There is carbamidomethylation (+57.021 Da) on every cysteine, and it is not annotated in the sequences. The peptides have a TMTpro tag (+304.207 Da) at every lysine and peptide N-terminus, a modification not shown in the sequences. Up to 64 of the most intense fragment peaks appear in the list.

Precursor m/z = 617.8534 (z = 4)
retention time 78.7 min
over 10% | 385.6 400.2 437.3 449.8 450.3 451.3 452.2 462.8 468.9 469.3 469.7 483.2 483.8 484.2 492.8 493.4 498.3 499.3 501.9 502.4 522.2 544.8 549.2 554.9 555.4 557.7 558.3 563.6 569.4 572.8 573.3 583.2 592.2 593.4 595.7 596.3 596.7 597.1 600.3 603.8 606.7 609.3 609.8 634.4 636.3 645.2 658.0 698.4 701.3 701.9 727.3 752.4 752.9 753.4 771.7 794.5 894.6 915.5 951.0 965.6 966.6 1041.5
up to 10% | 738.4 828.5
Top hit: VVHEEAQLHGVPDALAPLIR
Posterior probability: 99%
Modifications: only the fixed ones
Molecular formula: C105[13C]7H183N29[15N]2O31
Error: -1.1 ppm
Explained intensity: 14%
Bonds covered: 5 of 19
From protein: Putative serine/threonine protein kinase (KY5_1337, A0A291Q4C5)
Location: 226-245
Protein's organism: Streptomyces formicae
Observed mass: 2467.384 Da
Order not shown by the fragments: V1-E5, A6-G10, P12-L15, P17-R20
Peak identities:
* 449.8 = b5(2+)
* 469.3 = b10(3+)
* 483.2 = y9(2+)
* 498.3 = y4
* 569.4 = y5
* 752.9 = b11(2+)
* 965.6 = y9

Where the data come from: Sample: Streptomyces formicae. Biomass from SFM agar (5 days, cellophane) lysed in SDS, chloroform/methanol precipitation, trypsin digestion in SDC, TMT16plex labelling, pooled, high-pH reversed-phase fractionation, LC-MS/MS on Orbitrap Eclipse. Conditions of this sample: material: whole-cell biomass; medium: SFM agar; time: 5 days growth. Enzymatic digestion was performed using trypsin. Fragmentation was carried out by CID, with Orbitrap Eclipse as the instrument. The fragment scans are low resolution (about ±0.5 m/z).